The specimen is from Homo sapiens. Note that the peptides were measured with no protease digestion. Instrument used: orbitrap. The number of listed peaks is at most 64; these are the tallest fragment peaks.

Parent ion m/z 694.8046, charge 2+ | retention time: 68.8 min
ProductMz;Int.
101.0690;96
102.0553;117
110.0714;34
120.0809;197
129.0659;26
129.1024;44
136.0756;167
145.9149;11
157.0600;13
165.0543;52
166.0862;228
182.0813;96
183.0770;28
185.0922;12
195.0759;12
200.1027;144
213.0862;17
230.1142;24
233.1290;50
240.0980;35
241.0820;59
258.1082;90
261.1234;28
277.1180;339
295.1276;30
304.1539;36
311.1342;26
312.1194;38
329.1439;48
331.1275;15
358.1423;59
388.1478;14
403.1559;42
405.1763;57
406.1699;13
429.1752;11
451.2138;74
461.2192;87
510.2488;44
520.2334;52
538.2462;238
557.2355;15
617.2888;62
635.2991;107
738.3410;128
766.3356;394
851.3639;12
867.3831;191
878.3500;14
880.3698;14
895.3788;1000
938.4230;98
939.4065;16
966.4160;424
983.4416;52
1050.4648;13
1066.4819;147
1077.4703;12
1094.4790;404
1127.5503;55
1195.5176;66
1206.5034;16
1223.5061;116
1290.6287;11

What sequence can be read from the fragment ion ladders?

The precursor at m/z 694.8046 with charge 2+ has a neutral mass of 1387.595 Da.

y series, read from the C-terminus, starting from water plus a proton (19.018):
y1 166.0862: +147.0684 = F
y2 295.1276: +129.0414 = E
y ion 851.3639: +556.2363 = unidentified residues
From the end of the y ladder to the whole peptide (MH+): 537.24 = unidentified residues

b-ion ladder, read starting at the N-terminus, from a single proton (1.007):
b ion 451.2138: +450.2065 = unidentified residues
b ion 538.2462: +87.0324 = S
b ion 635.2991: +97.0529 = P
b ion 766.3356: +131.0365 = M
b ion 895.3788: +129.0432 = E
b ion 966.4160: +71.0372 = A
b ion 1094.4790: +128.0630 = Q
b ion 1223.5061: +129.0271 = E
From the last b ion to the whole peptide (MH+ - H2O): 147.09 = F

Combined: [450.2065]SPMEAQEF. These steps give only the mass of each gap.

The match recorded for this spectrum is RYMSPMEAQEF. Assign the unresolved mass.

RYM accounts for the 450.2065 gap (calc. 450.205).
Peptide mass: 1387.590 Da (calculated).

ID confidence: almost certain
Interpreted peaks: y1 (166.0862) | y2 (295.1276) | y7 (851.3639) | b3 (451.2138) | b4 (538.2462) | b5 (635.2991) | b6 (766.3356) | b7 (895.3788) | b8 (966.4160) | b9 (1094.4790) | b10 (1223.5061) | y2-H2O (277.1180) | y3-H2O (405.1763) | b4-H2O (520.2334) | b5-H2O (617.2888) | b7-NH3 (878.3500) | b9-NH3 (1077.4703) | b10-NH3 (1206.5034) | a4 (510.2488) | a6 (738.3410) | a7 (867.3831) | a8 (938.4230) | a9 (1066.4819) | a10 (1195.5176) | int SP (185.0922) | int AQ (200.1027) | int QE-CO (230.1142) | int QE-H2O (240.0980) | int QE (258.1082) | int EAQ-H2O (311.1342) | int EAQ (329.1439) | int PME (358.1423) | int PMEAQ (557.2355) | Imm-E (102.0553) | Imm-F (120.0809) | Imm-Y (136.0756)